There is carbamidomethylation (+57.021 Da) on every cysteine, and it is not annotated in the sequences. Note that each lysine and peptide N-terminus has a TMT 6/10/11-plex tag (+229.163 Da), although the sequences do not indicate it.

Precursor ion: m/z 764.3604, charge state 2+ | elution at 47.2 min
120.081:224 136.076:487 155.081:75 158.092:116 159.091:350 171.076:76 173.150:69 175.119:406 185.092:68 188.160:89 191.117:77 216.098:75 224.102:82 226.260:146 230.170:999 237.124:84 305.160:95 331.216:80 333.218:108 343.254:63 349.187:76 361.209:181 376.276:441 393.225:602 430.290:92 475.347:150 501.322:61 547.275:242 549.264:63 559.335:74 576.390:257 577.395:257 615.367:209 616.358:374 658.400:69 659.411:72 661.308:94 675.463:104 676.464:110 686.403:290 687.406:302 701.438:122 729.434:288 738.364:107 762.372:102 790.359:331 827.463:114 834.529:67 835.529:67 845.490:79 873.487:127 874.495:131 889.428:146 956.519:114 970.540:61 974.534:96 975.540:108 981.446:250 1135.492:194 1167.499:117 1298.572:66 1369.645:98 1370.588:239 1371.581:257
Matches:
1. MADNEVMDAFR: very strong, 99%
Elemental formula: C61[13C]4H103N16[15N]O21S2 | Monoisotopic mass: 1526.7060 Da | Precursor error: +0.1 ppm | Intensity explained: 37% | Bonds covered: 6 of 10 | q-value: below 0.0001 | Source protein: Transcriptional adapter 3 (TADA3, O75528) | Location: 386-396 | Observed mass: 1526.706 Da
Assigned peaks:
120.081 224 imm(F)
136.076 487 ?
155.081 75 ?
158.092 116 y1-NH3+
159.091 350 ?
171.076 76 ?
173.150 69 ?
175.119 406 y1+
185.092 68 ?
188.160 89 ?
191.117 77 ?
216.098 75 ?
224.102 82 ?
226.260 146 ?
230.170 999 whole tag
237.124 84 ?
305.160 95 y2-NH3+
331.216 80 ?
333.218 108 a1+
343.254 63 ?
349.187 76 ?
361.209 181 b1+
376.276 441 ?
393.225 602 y3+
430.290 92 ?
475.347 150 ?
501.322 61 ?
547.275 242 b3+
549.264 63 ?
559.335 74 ?
576.390 257 ?
577.395 257 ?
615.367 209 ?
616.358 374 ?
658.400 69 ?
659.411 72 ?
661.308 94 ?
675.463 104 ?
676.464 110 ?
686.403 290 ?
687.406 302 ?
701.438 122 ?
729.434 288 ?
738.364 107 y6+
762.372 102 ?
790.359 331 b5+
827.463 114 ?
834.529 67 ?
835.529 67 ?
845.490 79 ?
873.487 127 ?
874.495 131 ?
889.428 146 b6+
956.519 114 ?
970.540 61 ?
974.534 96 ?
975.540 108 ?
981.446 250 y8+
1135.492 194 b8+
1167.499 117 y10+
1298.572 66 ?
1369.645 98 ?
1370.588 239 ?
1371.581 257 ?

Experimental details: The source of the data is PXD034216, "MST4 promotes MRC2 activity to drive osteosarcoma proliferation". Material from Homo sapiens was analysed. Sample conditions: strain: SaOS-2; material: osteosarcoma cells; tmt mix: MST4 overexpression and empty vector control, three replicates each. Digestion: trypsin. The spectra come from Orbitrap Fusion, and fragmentation was by HCD.